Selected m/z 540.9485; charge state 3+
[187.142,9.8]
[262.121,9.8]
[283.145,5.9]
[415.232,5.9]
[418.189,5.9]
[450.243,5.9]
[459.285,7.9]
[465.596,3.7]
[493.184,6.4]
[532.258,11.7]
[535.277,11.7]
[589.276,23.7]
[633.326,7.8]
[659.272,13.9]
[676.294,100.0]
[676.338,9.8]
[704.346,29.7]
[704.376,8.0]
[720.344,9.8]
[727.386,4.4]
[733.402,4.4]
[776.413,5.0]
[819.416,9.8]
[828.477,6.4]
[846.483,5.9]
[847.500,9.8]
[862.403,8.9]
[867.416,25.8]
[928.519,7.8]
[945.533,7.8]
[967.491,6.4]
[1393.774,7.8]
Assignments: 532.258 = y4, 589.276 = y5 +G, 676.294 = y6 +S, 862.403 = y8 +SV, 846.483 = b7, 945.533 = b8 +V, 659.272 = y6-NH3, 828.477 = b7-H2O, 415.232 = b7-NH3²⁺, 928.519 = b8-NH3, 535.277 = precursor-NH3³⁺
Matches:
1. FKELLQSVSGNENR	good
Formula: C69H113N21O24; Precursor error: -1.9 ppm; Intensity explained: 51%; Bond coverage: 5 of 13; Protein match: CaBP3 (D915_003184, K7WKP9); Location: 138-151; Neutral mass: 1619.824 Da; Order not shown by the fragments: F1-Q6, N11-R14

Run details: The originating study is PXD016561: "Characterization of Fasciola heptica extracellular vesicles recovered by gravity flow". The sample under study is from Fasciola hepatica. The sample: material: extracellular vesicles from excretory-secretory products; time: adult stage, 5 h culture; extract: gravity flow dialysis isolation. Digested with trypsin.